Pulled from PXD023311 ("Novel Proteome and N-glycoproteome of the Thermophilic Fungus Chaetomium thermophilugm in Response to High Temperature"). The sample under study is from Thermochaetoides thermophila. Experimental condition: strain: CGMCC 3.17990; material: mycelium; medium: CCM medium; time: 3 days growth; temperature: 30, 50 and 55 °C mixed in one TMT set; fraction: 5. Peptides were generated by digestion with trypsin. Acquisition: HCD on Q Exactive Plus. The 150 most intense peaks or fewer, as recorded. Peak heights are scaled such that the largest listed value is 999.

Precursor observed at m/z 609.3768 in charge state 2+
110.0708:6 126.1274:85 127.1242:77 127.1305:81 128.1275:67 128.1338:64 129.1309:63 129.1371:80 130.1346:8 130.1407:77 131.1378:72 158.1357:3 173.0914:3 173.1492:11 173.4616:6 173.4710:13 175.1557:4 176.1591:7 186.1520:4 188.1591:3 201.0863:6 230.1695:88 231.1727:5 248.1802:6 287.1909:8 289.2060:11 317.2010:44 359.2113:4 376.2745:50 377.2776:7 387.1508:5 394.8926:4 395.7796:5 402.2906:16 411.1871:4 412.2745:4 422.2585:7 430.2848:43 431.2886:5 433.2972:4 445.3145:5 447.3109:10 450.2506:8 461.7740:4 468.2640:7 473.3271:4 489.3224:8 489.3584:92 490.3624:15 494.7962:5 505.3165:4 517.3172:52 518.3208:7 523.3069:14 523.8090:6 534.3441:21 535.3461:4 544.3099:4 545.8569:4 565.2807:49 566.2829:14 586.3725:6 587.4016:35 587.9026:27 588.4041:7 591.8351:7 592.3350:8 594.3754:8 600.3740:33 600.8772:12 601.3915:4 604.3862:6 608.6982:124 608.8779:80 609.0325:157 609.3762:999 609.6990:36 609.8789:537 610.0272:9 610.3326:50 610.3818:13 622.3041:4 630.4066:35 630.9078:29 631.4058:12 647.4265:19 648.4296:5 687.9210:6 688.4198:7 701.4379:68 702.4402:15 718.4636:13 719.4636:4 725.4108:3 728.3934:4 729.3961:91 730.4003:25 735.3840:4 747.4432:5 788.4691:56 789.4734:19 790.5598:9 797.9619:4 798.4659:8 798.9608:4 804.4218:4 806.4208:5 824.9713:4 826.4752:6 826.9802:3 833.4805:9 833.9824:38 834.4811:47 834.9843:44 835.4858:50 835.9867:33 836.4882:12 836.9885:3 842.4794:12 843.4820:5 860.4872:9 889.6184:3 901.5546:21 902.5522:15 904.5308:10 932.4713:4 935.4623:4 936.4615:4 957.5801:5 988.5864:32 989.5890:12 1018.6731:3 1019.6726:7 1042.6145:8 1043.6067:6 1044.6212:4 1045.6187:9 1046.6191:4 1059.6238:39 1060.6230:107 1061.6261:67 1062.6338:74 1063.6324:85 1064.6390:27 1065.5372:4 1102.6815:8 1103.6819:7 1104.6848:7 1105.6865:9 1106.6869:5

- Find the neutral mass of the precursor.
  The m/z less the proton mass (1.00728), all multiplied by 2, is 1216.739 Da.

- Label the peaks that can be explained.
  376.2745 -> y1 +K[TMT6plex] | 489.3584 -> y2 +L | 604.3862 -> y3 +D | 701.4379 -> y4 +P | 788.4691 -> y5 +S | 901.5546 -> y6 +I | 317.2010 -> b1 +[TMT6plex]-S | 430.2848 -> b2 +I | 517.3172 -> b3 +S | 729.3961 -> b5 +PD | 842.4794 -> b6 +L | 586.3725 -> y3-H2O | 412.2745 -> b2-H2O | 289.2060 -> a1 | 402.2906 -> a2 | 489.3224 -> a3 | 600.3740 -> p-H2O^2+ | 609.3762 -> p^2+ | 230.1695 -> whole tag | 126.1274 -> reporter ion | 127.1242 -> reporter ion | 127.1305 -> reporter ion | 128.1275 -> reporter ion | 128.1338 -> reporter ion | 129.1309 -> reporter ion | 129.1371 -> reporter ion | 130.1346 -> reporter ion | 130.1407 -> reporter ion | 131.1378 -> reporter ion | 231.1727 -> whole tag iso1 | 377.2776 -> y1 iso1 | 431.2886 -> b2 iso1 | 490.3624 -> y2 iso1 | 518.3208 -> b3 iso1 | 600.8772 -> p-H2O^2+ iso1 | 609.8789 -> p^2+ iso1 | 610.3818 -> p^2+ iso2 | 702.4402 -> y4 iso1 | 730.4003 -> b5 iso1 | 789.4734 -> y5 iso1 | 843.4820 -> b6 iso1 | 902.5522 -> y6 iso1

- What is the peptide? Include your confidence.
  [TMT6plex]-SISPDLK[TMT6plex] [0.99]

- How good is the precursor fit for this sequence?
  Calculated m/z: 609.3789; error: -3.5 ppm.

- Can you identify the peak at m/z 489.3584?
  The signal at m/z 489.3584 is annotated y2: the last 2 residues (LK), charge 1+.

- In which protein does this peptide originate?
  Vacuolar protein sorting-associated protein 29 (CTHT_0002370, G0RZB5, Chaetomium thermophilum), residues 53 to 59.

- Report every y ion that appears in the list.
  y1, y2, y3, y4, y5 and y6.